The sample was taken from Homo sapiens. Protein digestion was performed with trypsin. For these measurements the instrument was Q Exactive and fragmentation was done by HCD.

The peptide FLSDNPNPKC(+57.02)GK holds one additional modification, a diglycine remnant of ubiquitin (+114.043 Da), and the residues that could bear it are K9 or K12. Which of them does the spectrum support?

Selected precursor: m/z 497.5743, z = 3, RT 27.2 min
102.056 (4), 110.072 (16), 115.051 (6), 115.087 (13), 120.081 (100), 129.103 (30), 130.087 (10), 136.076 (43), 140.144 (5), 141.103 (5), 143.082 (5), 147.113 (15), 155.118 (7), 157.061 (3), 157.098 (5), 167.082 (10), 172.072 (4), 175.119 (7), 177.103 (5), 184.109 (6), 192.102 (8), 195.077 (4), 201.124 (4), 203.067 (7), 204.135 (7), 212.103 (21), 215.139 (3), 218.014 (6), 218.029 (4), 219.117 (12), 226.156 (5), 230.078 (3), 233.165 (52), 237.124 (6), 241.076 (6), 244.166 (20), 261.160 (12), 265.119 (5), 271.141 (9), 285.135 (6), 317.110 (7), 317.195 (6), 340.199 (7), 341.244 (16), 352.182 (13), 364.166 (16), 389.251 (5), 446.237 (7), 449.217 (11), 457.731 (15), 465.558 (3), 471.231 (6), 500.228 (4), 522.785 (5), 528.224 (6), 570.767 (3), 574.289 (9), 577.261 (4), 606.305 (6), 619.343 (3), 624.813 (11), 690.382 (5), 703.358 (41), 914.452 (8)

Modification site K9, peptide FLSDNPNPK(+114.04)C(+57.02)GK. y1 at 147.113, y2 at 204.135 and y3 at 364.166 can be explained by K9 but not by K12.

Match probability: 0.99
Peaks accounted for:
m/z 120.081: imm(F)
m/z 129.103: y1-H2O
m/z 130.087: y1-NH3
m/z 147.113: y1
m/z 184.109: internal NP-CO
m/z 201.124: internal LS
m/z 203.067: internal SD
m/z 204.135: y2
m/z 212.103: internal NP
m/z 230.078: internal DN
m/z 233.165: a2
m/z 261.160: b2
m/z 317.110: internal SDN
m/z 340.199: internal PK(+114.04)
m/z 352.182: y5++
m/z 364.166: y3
m/z 449.217: y7-NH3++
m/z 457.731: y7++
m/z 500.228: internal PK(+114.04)C(+57.02)
m/z 577.261: b5
m/z 606.305: y4
m/z 703.358: y5
m/z 914.452: y7